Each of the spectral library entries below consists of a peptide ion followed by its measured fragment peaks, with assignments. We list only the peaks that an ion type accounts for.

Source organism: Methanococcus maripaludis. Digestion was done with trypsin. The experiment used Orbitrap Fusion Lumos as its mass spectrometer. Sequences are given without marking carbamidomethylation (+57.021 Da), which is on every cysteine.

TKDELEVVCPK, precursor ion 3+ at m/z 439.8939
<pre>
102.054	16 immonium E
129.101	26 y1-H2O
133.042	11 immonium C(cam)
147.112	15 y1
217.081	7 int DE-CO
226.154	16 y2-H2O
230.149	11 b2
244.164	100 y2
245.076	14 int DE
260.105	7 int VC
327.164	6 b3-H2O
345.175	10 b3
358.159	8 int DEL
359.173	7 int VVC
386.184	7 y3-H2O
387.169	8 y3-NH3
404.194	56 y3
456.207	14 b4-H2O
474.217	25 b4
503.262	58 y4
559.304	6 a5
569.289	6 b5-H2O
587.300	15 b5
602.329	49 y5
698.331	6 b6-H2O
713.360	15 y6-H2O
716.341	17 b6
731.370	18 y6
</pre>
Conf.: secure

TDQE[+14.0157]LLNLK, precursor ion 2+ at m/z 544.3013
<pre>
84.044	38 immonium Q-NH3
84.080	21 immonium K-NH3
86.096	100 immonium L/I
101.070	44 immonium Q
129.101	35 y1-H2O
130.085	27 y1-NH3
147.112	57 y1
189.086	60 a2
199.070	16 b2-H2O
200.138	20 int LN-CO
217.081	66 b2
228.133	28 int LN
244.092	24 int DQ
260.196	48 y2
341.218	26 int LLN
345.140	34 b3
357.212	22 y3-NH3
374.239	71 y3
427.259	47 y7-H2O²⁺
487.323	78 y4
600.406	88 y5
743.464	74 y6
854.497	47 y7-NH3
871.523	45 y7
986.551	23 y8
</pre>
Conf.: probable

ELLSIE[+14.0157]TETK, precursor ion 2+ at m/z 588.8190
<pre>
86.096	37 immonium L/I
129.101	8 y1-H2O
147.112	11 y1
173.127	18 int LS-CO
183.112	6 int LS-H2O
201.122	17 int LS
215.138	100 a2
225.122	14 b2-H2O
230.149	5 y2-H2O
243.133	38 b2
248.159	25 y2
338.206	9 b3-H2O
359.192	12 y3-H2O
425.238	10 b4-H2O
478.249	18 y4
621.307	30 y5
734.390	19 y6
821.423	36 y7
934.506	12 y8
</pre>
Conf.: probable

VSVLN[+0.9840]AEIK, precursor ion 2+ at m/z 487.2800
<pre>
86.096	67 immonium L/I
129.102	11 y1-H2O
130.086	7 y1-NH3
147.112	20 y1
159.076	8 int N[+0.9840]A-CO
159.112	72 a2
169.097	11 b2-H2O
185.164	16 int VL-CO
187.071	7 int N[+0.9840]A
187.107	59 b2
213.159	6 int VL
215.138	11 int EI-CO
243.133	10 int EI
260.196	33 y2
268.165	50 b3-H2O
286.176	7 b3
300.155	18 int LN[+0.9840]A
316.113	40 int N[+0.9840]AE
371.228	11 y3-H2O
389.239	10 y3
429.197	32 int LN[+0.9840]AE
460.276	43 y4
514.285	6 b5
575.302	100 y5
688.386	99 y6
787.453	53 y7
874.484	71 y8
</pre>
Conf.: secure